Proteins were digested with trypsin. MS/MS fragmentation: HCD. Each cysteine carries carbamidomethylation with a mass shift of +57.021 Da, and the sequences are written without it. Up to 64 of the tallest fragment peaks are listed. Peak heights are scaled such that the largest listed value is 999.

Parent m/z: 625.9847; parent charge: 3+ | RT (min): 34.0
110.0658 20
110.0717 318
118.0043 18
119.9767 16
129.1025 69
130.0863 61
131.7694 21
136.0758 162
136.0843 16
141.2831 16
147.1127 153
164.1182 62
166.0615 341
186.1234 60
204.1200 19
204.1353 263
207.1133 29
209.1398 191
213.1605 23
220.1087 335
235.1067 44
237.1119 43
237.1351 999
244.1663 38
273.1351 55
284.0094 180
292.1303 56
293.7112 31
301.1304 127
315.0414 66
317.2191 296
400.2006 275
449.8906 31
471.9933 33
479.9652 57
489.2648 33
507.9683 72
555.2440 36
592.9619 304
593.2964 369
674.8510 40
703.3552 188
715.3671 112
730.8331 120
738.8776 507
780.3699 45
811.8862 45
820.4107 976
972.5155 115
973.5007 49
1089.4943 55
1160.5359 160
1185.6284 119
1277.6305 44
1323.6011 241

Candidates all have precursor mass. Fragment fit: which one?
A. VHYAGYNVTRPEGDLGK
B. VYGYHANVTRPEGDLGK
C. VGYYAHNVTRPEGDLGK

A fits best.

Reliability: almost certain, 99%
Fragment ions: y1 147.1127; y2 204.1353; y3 317.2191; y5 489.2648; y7 715.3671; y9 972.5155; y11 1185.6284; y12(2+) 674.8510; y13(2+) 703.3552; y14(2+) 738.8776; y15(2+) 820.4107; y16(3+) 592.9619; b2 237.1351; b3 400.2006; b14(2+) 780.3699; y1-H2O 129.1025; y1-NH3 130.0863; y2-H2O 186.1234; y15-NH3(2+) 811.8862; b2-H2O(2+) 110.0658; a2 209.1398; int. YA-CO 207.1133; int. YA 235.1067; int. HY-CO 273.1351; int. YAG 292.1303; int. HY 301.1304; imm H 110.0717; imm Y 136.0758; y16(3+) isotope 593.2964